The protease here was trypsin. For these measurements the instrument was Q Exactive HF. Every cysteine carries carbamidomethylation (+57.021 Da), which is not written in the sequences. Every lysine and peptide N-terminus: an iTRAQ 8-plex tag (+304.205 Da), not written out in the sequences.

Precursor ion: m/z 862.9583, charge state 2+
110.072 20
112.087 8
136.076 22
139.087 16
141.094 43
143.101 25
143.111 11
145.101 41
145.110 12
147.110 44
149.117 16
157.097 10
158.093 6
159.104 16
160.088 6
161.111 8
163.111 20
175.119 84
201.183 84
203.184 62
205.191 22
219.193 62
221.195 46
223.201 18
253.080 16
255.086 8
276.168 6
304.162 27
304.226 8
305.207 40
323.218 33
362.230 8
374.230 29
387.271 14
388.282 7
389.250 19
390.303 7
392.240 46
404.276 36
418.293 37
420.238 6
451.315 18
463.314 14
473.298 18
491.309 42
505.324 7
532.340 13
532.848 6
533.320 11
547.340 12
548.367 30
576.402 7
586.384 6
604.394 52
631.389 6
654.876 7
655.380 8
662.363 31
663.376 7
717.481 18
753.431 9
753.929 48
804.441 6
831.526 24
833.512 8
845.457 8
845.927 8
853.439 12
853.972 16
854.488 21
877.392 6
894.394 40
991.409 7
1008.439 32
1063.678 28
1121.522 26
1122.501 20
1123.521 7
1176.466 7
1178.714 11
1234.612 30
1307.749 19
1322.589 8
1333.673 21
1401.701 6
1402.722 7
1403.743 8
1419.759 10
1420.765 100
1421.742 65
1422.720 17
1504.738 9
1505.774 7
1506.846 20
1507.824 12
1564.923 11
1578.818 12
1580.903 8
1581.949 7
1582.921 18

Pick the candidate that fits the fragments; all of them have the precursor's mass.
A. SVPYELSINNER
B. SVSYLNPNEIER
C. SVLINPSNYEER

Best fit: C
Matching the b and y ions to the spectrum gives 8 for A, 8 for B and 13 for C.

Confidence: confident
Peak labels: 175.119: y1, 304.162: y2, 894.394: y7, 1008.439: y8, 1121.522: y9, 1234.612: y10, 1333.673: y11, 392.240: b1, 491.309: b2, 604.394: b3, 717.481: b4, 831.526: b5, 1421.742: b10, 158.093: y1-NH3, 991.409: y8-NH3, 473.298: b2-H2O, 586.384: b3-H2O, 1403.743: b10-H2O, 463.314: a2, 576.402: a3, 112.087: imm. R-NH3, 136.076: imm. Y